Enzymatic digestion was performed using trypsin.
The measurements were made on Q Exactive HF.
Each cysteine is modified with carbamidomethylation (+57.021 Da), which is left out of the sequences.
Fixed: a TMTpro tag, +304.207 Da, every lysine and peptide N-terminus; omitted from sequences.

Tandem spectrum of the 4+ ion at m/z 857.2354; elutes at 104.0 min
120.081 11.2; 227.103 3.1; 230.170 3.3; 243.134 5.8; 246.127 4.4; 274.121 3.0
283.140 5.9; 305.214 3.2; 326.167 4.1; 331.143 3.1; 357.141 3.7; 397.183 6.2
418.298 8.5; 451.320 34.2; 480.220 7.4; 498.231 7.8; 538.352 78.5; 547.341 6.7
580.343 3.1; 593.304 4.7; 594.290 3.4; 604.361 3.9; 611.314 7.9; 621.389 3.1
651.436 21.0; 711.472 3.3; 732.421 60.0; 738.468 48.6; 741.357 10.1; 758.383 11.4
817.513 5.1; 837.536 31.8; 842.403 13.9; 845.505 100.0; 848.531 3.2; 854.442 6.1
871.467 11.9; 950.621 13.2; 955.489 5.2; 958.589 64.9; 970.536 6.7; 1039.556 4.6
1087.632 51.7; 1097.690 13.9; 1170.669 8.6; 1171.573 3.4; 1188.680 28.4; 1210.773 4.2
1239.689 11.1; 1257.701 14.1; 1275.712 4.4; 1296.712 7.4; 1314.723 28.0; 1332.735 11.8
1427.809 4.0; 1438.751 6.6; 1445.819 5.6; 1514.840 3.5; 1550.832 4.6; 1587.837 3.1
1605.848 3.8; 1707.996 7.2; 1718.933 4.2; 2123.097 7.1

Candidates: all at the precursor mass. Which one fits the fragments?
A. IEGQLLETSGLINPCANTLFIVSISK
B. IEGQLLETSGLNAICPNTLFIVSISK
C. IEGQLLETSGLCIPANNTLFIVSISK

(C)

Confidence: very high
Annotated peaks: 120.081 [immonium F] | 243.134 [int. LE] | 246.127 [int. LC-28] | 274.121 [int. LC] | 283.140 [int. PAN] | 305.214 [intact tag] | 331.143 [int. GLC] | 397.183 [int. PANN] | 418.298 [b1] | 451.320 [y1] | 498.231 [int. PANNT] | 538.352 [y2] | 547.341 [b2] | 604.361 [b3] | 611.314 [int. PANNTL] | 651.436 [y3] | 732.421 [b4] | 738.468 [y4] | 817.513 [a5] | 837.536 [y5] | 845.505 [b5] | 950.621 [y6] | 958.589 [b6] | 1087.632 [b7] | 1097.690 [y7] | 1170.669 [b8-18] | 1188.680 [b8] | 1210.773 [y8] | 1257.701 [b9-18] | 1275.712 [b9] | 1314.723 [b10-18] | 1332.735 [b10] | 1427.809 [b11-18] | 1445.819 [b11] | 1587.837 [b12-18] | 1605.848 [b12] | 1707.996 [y13] | 1718.933 [b13]
Probable co-eluting peptide: QFM[Oxidation]DIFSLPEMTLLSCVNEHFLK, 4+, precursor 856.70. Ions: 580.343 [b2] | 711.472 [y3] | 842.403 [b4] | 848.531 [y4] | 955.489 [b5] | 1550.832 [y10]